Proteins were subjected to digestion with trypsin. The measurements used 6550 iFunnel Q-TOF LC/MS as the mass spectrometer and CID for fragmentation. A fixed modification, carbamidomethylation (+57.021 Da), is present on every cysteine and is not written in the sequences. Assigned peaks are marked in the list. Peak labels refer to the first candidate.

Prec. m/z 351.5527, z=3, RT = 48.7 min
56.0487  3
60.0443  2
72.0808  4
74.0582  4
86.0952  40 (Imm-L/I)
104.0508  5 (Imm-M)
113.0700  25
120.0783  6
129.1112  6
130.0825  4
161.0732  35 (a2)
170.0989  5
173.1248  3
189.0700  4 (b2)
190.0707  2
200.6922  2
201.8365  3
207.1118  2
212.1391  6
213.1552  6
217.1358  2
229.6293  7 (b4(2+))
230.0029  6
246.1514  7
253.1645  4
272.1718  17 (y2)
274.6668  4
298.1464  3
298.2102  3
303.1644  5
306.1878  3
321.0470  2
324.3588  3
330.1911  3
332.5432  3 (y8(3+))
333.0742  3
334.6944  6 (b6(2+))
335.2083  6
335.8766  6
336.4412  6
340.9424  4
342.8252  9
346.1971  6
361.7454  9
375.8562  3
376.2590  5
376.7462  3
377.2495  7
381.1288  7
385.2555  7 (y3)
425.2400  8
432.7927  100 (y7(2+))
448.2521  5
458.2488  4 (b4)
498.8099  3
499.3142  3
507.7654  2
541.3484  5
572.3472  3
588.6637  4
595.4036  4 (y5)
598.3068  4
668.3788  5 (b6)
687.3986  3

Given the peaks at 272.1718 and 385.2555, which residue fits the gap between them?
A gap of 113.0837 fits leucine or isoleucine (L/I), residue mass 113.0841.

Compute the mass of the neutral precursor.
First m/z − 1.00728, then × 3: 1051.636 Da.

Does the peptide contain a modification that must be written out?
No, none.

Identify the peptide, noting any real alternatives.
GMLRPLLPR
Confidence: 85%